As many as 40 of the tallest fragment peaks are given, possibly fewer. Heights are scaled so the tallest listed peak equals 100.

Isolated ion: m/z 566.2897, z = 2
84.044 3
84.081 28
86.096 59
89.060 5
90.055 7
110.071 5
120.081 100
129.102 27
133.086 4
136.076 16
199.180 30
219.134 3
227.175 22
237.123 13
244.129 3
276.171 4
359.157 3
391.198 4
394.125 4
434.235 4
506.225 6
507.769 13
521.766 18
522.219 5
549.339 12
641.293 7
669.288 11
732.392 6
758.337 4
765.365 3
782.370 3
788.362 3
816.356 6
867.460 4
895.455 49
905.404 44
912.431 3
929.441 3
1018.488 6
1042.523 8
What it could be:
- ILFKDDYFA (prob. 0.99)
Precursor error: +0.0 ppm | Explained intensity: 79% | Bonds covered: 6 of 8 | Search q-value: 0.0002 | Protein: Lupus La protein (SSB, P05455) | Organism: Homo sapiens | Order not fixed by the main ion series: K4-D6
Peak annotations:
imm K-NH3: 84.081
imm L/I: 86.096
y_1: 90.055
imm F: 120.081
imm Y: 136.076
a_2: 199.180
b_2: 227.175
y_2: 237.123
int(KD): 244.129
int(FK): 276.171
int(KDD): 359.157
int(FKD): 391.198
int(DDY): 394.125
int(FKDD): 506.225
b_8^2+: 521.766
int(KDDY): 522.219
b_6: 732.392
y_6: 758.337
a_7: 867.460
b_7: 895.455
y_7: 905.404
y_8: 1018.488
b_8: 1042.523

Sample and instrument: The sample was obtained from Homo sapiens. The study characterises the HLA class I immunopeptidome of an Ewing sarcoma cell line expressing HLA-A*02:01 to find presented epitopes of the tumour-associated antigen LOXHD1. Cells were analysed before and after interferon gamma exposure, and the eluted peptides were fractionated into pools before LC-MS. Sample details: run type: fraction series; strain: SK-N-MC expressing HLA-A*02:01; material: cells; health: Ewing sarcoma; treatment: interferon gamma; dose: 100 IU/mL; time: 24 h; extract: HLA class I peptides (bb7.2 immunoprecipitation); fraction: 6. The peptides were measured without protease digestion. How were the spectra acquired? On Orbitrap Fusion, using HCD.